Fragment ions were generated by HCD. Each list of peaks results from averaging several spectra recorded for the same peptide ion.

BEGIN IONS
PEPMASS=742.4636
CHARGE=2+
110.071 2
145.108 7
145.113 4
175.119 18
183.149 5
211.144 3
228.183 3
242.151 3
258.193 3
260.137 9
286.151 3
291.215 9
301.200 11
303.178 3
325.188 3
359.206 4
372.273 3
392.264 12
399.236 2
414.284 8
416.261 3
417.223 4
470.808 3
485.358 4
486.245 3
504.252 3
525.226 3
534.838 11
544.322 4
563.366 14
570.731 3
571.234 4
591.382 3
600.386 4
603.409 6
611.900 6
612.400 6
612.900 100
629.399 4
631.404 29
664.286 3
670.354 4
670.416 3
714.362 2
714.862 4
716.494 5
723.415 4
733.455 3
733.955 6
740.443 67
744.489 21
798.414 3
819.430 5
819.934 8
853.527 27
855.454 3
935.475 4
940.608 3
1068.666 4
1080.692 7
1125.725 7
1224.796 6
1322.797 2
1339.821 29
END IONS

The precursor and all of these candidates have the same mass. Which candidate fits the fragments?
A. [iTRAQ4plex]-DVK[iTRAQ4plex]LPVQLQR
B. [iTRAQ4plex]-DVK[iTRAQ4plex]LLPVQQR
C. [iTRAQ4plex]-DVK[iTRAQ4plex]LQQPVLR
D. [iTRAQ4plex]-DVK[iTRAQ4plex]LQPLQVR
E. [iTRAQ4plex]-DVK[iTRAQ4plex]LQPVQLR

A fits best.

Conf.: very strong, 99%
Explained peaks:
y1 +R: 175.12
y2 +Q: 303.18
y3 +L: 416.26
y4 +Q: 544.32
y6 +PV: 740.44
y7 +L: 853.53
y8 +K[iTRAQ4plex]: 1125.73
y8 2+: 563.37
y9 +V: 1224.80
y9 2+: 612.90
b1 +[iTRAQ4plex]-D: 260.14
b2 +V: 359.21
b3 +K[iTRAQ4plex]: 631.40
b4 +L: 744.49
b6 +PV: 940.61
b6 2+: 470.81
b7 +Q: 1068.67
b7 2+: 534.84
b8 2+ +L: 591.38
y2-NH3: 286.15
y3-NH3: 399.24
y6-NH3: 723.42
a3: 603.41
a4: 716.49
precursor-H2O 2+: 733.46
precursor-NH3 2+: 733.96
LP-CO internal: 183.15
LP internal: 211.14
QL internal: 242.15
PVQ internal: 325.19
VK[iTRAQ4plex] internal: 372.27
VK[iTRAQ4plex]L internal: 485.36
intact tag: 145.11